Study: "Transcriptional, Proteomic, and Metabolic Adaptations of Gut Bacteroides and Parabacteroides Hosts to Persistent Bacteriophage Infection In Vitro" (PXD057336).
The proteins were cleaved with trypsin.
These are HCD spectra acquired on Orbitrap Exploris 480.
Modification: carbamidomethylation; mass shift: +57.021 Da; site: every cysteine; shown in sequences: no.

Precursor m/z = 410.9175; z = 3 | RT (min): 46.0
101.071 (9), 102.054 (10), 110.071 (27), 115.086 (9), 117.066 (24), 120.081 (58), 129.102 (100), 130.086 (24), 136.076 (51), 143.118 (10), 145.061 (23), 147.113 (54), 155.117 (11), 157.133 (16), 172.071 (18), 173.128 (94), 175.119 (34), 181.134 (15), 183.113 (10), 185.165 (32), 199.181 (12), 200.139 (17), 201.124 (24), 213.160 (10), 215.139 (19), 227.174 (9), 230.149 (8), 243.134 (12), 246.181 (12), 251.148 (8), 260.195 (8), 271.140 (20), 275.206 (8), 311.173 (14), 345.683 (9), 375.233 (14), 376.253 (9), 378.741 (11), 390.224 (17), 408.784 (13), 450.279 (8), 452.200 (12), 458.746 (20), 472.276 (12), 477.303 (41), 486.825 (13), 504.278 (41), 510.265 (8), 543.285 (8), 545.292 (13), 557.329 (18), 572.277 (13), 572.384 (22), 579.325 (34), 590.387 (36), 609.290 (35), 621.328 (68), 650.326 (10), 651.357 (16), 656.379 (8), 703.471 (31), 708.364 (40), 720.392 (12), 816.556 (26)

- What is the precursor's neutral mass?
  Take the m/z, subtract 1.00728, multiply what remains by 3, and you get 1229.731 Da.

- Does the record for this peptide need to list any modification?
  Modifications to report: none.

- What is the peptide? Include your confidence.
  GSNGVILITTKK
Certainty: high
Also possible: none found

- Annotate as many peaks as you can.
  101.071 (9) unknown, 102.054 (10) unknown, 110.071 (27) unknown, 115.086 (9) unknown, 117.066 (24) a2, 120.081 (58) unknown, 129.102 (100) y1-18, 130.086 (24) y1-17, 136.076 (51) unknown, 143.118 (10) unknown, 145.061 (23) b2, 147.113 (54) y1, 155.117 (11) unknown, 157.133 (16) unknown, 172.071 (18) unknown, 173.128 (94) unknown, 175.119 (34) unknown, 181.134 (15) unknown, 183.113 (10) unknown, 185.165 (32) unknown, 199.181 (12) unknown, 200.139 (17) unknown, 201.124 (24) unknown, 213.160 (10) unknown, 215.139 (19) unknown, 227.174 (9) unknown, 230.149 (8) y4-18^2, 243.134 (12) unknown, 246.181 (12) unknown, 251.148 (8) unknown, 260.195 (8) unknown, 271.140 (20) internal NGV, 275.206 (8) y2, 311.173 (14) unknown, 345.683 (9) unknown, 375.233 (14) unknown, 376.253 (9) y3, 378.741 (11) unknown, 390.224 (17) unknown, 408.784 (13) y7^2, 450.279 (8) unknown, 452.200 (12) unknown, 458.746 (20) unknown, 472.276 (12) unknown, 477.303 (41) y4, 486.825 (13) y9^2, 504.278 (41) unknown, 510.265 (8) b6-18, 543.285 (8) unknown, 545.292 (13) unknown, 557.329 (18) unknown, 572.277 (13) unknown, 572.384 (22) unknown, 579.325 (34) unknown, 590.387 (36) y5, 609.290 (35) unknown, 621.328 (68) unknown, 650.326 (10) unknown, 651.357 (16) unknown, 656.379 (8) unknown, 703.471 (31) y6, 708.364 (40) unknown, 720.392 (12) unknown, 816.556 (26) y7

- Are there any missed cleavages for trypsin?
  Cleavage was missed after K11, for a total of 1.